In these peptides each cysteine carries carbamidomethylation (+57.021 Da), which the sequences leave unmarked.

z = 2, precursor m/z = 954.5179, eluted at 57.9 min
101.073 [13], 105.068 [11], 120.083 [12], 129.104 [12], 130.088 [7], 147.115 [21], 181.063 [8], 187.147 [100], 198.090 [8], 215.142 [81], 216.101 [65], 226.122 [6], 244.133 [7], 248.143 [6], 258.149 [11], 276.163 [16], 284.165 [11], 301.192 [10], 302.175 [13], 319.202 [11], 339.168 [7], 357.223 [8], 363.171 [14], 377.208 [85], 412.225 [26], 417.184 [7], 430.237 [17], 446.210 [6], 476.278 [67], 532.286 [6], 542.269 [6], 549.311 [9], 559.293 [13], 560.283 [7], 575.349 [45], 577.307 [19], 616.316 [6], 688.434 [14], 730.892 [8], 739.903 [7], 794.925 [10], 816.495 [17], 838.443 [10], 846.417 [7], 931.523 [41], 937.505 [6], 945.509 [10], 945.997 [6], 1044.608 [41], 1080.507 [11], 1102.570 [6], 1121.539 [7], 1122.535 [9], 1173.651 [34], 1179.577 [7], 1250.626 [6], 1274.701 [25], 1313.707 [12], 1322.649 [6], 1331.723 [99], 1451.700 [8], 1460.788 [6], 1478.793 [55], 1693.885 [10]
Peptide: TLSQFGTELDQIVVTEK
How sure: 99%
Runners-up: none in contention
Formula: C84H138N20O30; Monoisotopic mass: 1906.9888 Da; Mass error: +17.0 ppm; Taxon: Brochothrix thermosphacta; Measured neutral mass: 1907.021 Da
Matched peaks:
mz,ion
101.073,Imm-Q
120.083,Imm-F
129.104,y1-H2O+
130.088,y1-NH3+
147.115,y1+
187.147,a2+
198.090,internal-SQ-H2O
215.142,b2+
216.101,internal-SQ
258.149,y2-H2O+
276.163,y2+
284.165,b3-H2O+
302.175,b3+
363.171,internal-SQF
377.208,y3+
412.225,b4-H2O+
430.237,b4+
476.278,y4+
549.311,a5+
559.293,b5-H2O+
560.283,b5-NH3+
575.349,y5+
577.307,b5+
616.316,b6-H2O+
688.434,y6+
730.892,y13-H2O++
739.903,y13++
794.925,y14-H2O++
816.495,y7+
838.443,y15-H2O++
846.417,b8-H2O+
931.523,y8+
945.509,p-H2O++
945.997,p-NH3++
1044.608,y9+
1173.651,y10+
1274.701,y11+
1313.707,y12-H2O+
1331.723,y12+
1460.788,y13-H2O+
1478.793,y13+
1693.885,y15+

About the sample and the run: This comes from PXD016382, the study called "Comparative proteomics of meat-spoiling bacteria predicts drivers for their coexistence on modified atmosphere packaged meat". Proteins were proteolysed with trypsin. MS/MS on Q Exactive HF-X, fragmentation by HCD.